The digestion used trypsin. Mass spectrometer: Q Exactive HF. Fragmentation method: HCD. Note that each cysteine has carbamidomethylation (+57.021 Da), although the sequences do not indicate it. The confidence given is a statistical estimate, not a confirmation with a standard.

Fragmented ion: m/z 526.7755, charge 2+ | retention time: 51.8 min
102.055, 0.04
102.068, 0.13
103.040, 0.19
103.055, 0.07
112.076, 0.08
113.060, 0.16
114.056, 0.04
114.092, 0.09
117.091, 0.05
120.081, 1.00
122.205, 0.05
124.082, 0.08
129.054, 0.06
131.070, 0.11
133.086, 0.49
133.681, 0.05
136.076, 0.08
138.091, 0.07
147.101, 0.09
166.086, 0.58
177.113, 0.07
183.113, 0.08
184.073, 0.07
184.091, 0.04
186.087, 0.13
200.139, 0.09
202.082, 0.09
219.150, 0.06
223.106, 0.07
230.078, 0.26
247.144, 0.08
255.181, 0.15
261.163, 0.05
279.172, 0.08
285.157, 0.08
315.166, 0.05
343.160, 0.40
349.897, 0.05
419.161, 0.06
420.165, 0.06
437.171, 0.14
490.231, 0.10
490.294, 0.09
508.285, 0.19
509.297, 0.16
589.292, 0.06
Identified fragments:
166.09,y1 +F
279.17,y2 +L
230.08,b2 +ND
343.16,b3 +L
490.23,b4 +F
589.29,b5 +V
202.08,a2
315.17,a3
186.09,int AN
219.15,int FV-CO
247.14,int FV
285.16,int VAN
120.08,imm. F
Interpretation: NDLFVANLF
ID confidence: very strong
PTMs: none
Calculated mass: 1051.5338 Da
Mass error: +2.5 ppm
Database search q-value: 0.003
Observed mass: 1051.536 Da
Residues whose order the peaks leave open: N1-D2, A6-N7